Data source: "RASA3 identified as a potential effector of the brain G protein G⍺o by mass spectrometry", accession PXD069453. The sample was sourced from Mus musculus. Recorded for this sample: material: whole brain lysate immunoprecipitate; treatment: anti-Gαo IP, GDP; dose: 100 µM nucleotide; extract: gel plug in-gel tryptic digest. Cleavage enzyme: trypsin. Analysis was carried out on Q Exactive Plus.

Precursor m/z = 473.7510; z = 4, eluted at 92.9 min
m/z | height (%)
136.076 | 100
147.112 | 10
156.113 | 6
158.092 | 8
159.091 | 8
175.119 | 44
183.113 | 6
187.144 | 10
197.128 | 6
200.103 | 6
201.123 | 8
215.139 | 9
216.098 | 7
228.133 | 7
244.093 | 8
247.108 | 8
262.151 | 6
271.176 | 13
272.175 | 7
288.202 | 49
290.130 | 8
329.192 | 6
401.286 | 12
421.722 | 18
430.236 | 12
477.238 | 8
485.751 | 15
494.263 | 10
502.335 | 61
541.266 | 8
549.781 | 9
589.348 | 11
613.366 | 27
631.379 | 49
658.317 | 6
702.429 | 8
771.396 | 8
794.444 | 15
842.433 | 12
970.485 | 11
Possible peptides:
1) KDREELAQQYETILR (prob. 99%)
Elemental formula: C81H134N24O28
Theoretical neutral mass: 1890.9799 Da
Precursor mass error: -2.7 ppm
Source protein: Synaptic vesicle glycoprotein 2A (Sv2a, Q9JIS5)
Taxon: Mus musculus
Precursor neutral mass: 1890.975 Da
Order not shown by the fragments: K1-E5
Peak annotations: Y immonium at 136.08; y1-17 at 158.09; y1 at 175.12; internal-TI-28 at 187.14; internal-TI-18 at 197.13; internal-AQ at 200.10; internal-TI at 215.14; y2-17 at 271.18; y2 at 288.20; y3 at 401.29; b7^2 at 421.72; b8-17^2 at 477.24; b8^2 at 485.75; y4 at 502.34; b9-17^2 at 541.27; b9^2 at 549.78; y5-18 at 613.37; y5 at 631.38; b5 at 658.32; b6 at 771.40; y6 at 794.44; b7 at 842.43; b8 at 970.49